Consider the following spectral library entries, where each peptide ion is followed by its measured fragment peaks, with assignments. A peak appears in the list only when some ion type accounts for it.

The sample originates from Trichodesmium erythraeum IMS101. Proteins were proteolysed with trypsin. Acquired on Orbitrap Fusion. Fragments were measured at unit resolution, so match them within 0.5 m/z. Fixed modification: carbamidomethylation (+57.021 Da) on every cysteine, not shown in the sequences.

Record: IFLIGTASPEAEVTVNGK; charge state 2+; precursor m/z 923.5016
[
- 233.03 (40) a2
- 261.06 (100) b2
- 373.91 (29) b3
- 417.12 (25) y4
- 501.16 (25) y5-NH3
- 518.16 (33) y5
- 526.17 (28) b5-H2O
- 617.23 (31) y6
- 817.18 (42) y8
- 1043.37 (39) y10
- 1359.62 (27) y14
- 1360.55 (25) y14 M+1
]
Certainty: confident, 99%

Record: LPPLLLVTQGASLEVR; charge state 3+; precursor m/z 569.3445
[
- 175.10 (16) y1
- 183.00 (21) a2
- 211.10 (19) b2
- 257.12 (8) y2-NH3
- 274.15 (30) y2
- 308.20 (14) b3
- 393.20 (11) a4
- 403.16 (17) y3
- 421.15 (37) b4
- 424.15 (8) b8^2+
- 430.15 (7) y8^2+
- 516.22 (28) y4
- 534.21 (62) b5
- 603.27 (46) y5
- 647.42 (35) b6
- 648.33 (12) b6 M+1
- 674.26 (26) y6
- 731.30 (100) y7
- 746.40 (30) b7
- 842.31 (29) y8-NH3
- 843.36 (16) y8-NH3 M+1
- 859.36 (19) y8
- 860.30 (13) y8 M+1
- 960.37 (21) y9
- 961.42 (11) y9 M+1
- 1172.59 (7) y11
]
Certainty: confident, 99%

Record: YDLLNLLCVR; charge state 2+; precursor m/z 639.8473
[
- 175.10 (30) y1
- 251.09 (28) a2
- 278.94 (38) b2
- 392.09 (29) b3
- 417.13 (17) y3-NH3
- 547.20 (44) y4
- 660.35 (40) y5
- 661.28 (14) y5 M+1
- 774.29 (100) y6
- 887.44 (40) y7
- 1115.46 (27) y9
]
Certainty: confident, 99%